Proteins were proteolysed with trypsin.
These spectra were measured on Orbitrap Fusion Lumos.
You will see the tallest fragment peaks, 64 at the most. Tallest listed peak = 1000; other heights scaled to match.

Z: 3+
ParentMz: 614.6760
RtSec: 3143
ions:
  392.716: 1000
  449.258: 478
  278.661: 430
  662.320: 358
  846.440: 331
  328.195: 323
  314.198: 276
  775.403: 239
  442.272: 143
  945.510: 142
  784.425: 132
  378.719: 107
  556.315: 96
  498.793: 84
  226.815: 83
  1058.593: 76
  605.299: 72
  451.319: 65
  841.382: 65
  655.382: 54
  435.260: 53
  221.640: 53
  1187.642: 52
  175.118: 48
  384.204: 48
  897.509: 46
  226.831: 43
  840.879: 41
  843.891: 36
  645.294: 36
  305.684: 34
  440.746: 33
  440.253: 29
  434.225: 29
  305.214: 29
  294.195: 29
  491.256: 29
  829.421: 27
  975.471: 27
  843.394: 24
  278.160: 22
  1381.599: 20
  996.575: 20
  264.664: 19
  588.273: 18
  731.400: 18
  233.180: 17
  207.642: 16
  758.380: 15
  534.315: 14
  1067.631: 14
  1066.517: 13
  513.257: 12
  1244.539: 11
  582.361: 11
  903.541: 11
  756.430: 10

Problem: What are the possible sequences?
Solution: [TMTpro]-HNVELVAIGNGTASR
Estimated probability: 0.99
Lower-ranked matches: -

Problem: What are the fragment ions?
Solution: 175.118 y1 | 491.256 y5 | 605.299 y6 | 662.320 y7 | 775.403 y8 | 846.440 y9 | 945.510 y10 | 1058.593 y11 | 1187.642 y12 | 442.272 b1 | 221.640 b1++ | 556.315 b2 | 278.661 b2++ | 655.382 b3 | 328.195 b3++ | 784.425 b4 | 392.716 b4++ | 897.509 b5 | 449.258 b5++ | 996.575 b6 | 498.793 b6++ | 534.315 b7++ | 588.273 y6-NH3 | 645.294 y7-NH3 | 758.380 y8-NH3 | 829.421 y9-NH3 | 384.204 b4-NH3++ | 440.253 b5-H2O++ | 440.746 b5-NH3++ | 756.430 a4 | 305.214 tag ion

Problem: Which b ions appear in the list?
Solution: b1, b2, b3, b4, b5, b6 and b7.